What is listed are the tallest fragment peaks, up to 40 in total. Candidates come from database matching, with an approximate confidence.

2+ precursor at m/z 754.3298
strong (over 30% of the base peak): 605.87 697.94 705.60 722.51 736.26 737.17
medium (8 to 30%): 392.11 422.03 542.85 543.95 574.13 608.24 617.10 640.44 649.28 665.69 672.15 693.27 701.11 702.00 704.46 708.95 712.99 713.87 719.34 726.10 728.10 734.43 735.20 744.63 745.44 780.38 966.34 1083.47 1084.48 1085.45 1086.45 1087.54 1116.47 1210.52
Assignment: IPSPM(ox)GESSVDC(cam)GR (confidence 0.99)
Modifications: oxidation on M5 and carbamidomethylation on C12
Monoisotopic mass: 1506.6443 Da
Backbone bonds with an ion: 7 of 13
Stretches of unproven order: P4-M5, G6-E7, S9-D11, C12-R14
Ions assigned: 392.11 y3; 693.27 y6; 780.38 y7; 966.34 y9; 1210.52 y11; 605.87 y11++; 649.28 y12++; 697.94 y13++; 728.10 b7; 1116.47 b11; 745.44 p-H2O++

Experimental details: The protease used was trypsin. Tandem mass spectra were obtained by CID. Expect fragment mass errors of up to 0.5 m/z.